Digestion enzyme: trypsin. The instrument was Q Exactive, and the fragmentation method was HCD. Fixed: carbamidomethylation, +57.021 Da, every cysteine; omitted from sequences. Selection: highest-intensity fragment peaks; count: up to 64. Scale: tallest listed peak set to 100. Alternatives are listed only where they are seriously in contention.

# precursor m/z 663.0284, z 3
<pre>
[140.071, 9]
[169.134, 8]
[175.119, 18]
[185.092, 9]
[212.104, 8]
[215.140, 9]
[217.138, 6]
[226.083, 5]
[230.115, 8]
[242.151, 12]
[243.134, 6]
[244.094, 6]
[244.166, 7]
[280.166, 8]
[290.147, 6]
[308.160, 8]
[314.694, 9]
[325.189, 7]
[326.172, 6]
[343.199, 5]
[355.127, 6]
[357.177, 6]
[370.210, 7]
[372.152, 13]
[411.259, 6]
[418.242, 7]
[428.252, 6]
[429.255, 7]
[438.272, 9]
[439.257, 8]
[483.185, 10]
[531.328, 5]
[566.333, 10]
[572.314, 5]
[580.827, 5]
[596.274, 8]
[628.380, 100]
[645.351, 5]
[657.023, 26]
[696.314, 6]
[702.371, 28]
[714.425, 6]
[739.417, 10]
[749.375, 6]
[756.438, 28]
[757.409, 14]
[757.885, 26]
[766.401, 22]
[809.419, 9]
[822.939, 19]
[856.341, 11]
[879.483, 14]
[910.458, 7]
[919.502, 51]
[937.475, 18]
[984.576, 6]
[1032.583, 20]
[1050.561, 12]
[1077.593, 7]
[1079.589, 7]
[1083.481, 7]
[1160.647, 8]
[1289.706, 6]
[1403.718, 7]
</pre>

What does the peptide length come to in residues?
Number of residues: 16.

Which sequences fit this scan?
QTLLQNEQLYQPLKDR - 0.99

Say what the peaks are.
* 175.119 = y1
* 212.104 = b2-H2O
* 215.140 = int TL
* 226.083 = int NE-H2O
* 230.115 = b2
* 242.151 = int LQ
* 244.094 = int NE
* 290.147 = y2
* 314.694 = y5++
* 325.189 = b3-H2O
* 326.172 = b3-NH3
* 343.199 = b3
* 370.210 = y6-NH3++
* 372.152 = int QNE
* 418.242 = y3
* 438.272 = b4-H2O
* 439.257 = b4-NH3
* 531.328 = y4
* 566.333 = b5-H2O
* 572.314 = y9-NH3++
* 580.827 = y9++
* 628.380 = y5
* 645.351 = y10++
* 657.023 = prec-H2O+++
* 702.371 = y11++
* 739.417 = y6-NH3
* 756.438 = y6
* 757.885 = y12-NH3++
* 766.401 = y12++
* 809.419 = b7-H2O
* 822.939 = y13++
* 879.483 = y14++
* 919.502 = y7
* 937.475 = b8-H2O
* 1032.583 = y8
* 1050.561 = b9-H2O
* 1160.647 = y9

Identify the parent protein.
T-cell surface glycoprotein CD3 gamma chain (Cd3g, P11942), residues 151 to 166.

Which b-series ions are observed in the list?
b2 and b3.

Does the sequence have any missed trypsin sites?
1 missed: after K14.